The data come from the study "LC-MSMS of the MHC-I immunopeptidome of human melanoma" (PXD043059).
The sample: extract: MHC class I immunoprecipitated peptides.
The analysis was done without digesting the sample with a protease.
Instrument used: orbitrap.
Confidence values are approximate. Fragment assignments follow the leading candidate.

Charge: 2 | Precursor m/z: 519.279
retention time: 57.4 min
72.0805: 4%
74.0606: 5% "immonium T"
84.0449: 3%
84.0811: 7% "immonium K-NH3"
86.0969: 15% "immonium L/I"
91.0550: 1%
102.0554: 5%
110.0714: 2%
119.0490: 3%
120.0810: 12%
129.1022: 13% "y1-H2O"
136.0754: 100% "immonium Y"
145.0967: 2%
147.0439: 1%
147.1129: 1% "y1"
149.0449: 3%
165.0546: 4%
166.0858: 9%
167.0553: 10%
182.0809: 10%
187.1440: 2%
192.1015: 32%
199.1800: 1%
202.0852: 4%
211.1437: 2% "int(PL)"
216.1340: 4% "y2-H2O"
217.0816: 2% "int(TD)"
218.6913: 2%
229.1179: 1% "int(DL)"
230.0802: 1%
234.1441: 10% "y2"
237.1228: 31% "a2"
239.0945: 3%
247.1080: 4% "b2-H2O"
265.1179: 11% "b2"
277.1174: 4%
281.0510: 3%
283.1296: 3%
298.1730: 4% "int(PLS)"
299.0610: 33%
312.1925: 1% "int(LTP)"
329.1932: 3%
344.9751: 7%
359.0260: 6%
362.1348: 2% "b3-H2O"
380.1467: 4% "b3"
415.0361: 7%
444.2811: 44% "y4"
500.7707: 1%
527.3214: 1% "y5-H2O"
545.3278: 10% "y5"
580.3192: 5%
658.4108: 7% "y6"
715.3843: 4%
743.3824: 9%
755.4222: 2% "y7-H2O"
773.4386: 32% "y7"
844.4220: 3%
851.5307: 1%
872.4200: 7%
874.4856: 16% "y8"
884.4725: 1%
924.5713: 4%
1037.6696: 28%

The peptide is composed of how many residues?
9 residues long.

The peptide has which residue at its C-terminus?
K, lysine.

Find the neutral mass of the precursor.
1036.543 Da, found by subtracting 1.00728 from the m/z and multiplying the difference by 2.

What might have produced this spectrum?
YTDLTPLSK [almost certain, 99%]

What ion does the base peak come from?
The m/z 136.0754 peak is immonium Y, meaning the immonium ion of tyrosine.

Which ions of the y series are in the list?
y1, y2, y4, y5, y6, y7 and y8.

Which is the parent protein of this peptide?
Endoribonuclease Dicer (DICER1, Q9UPY3), residues 951 to 959.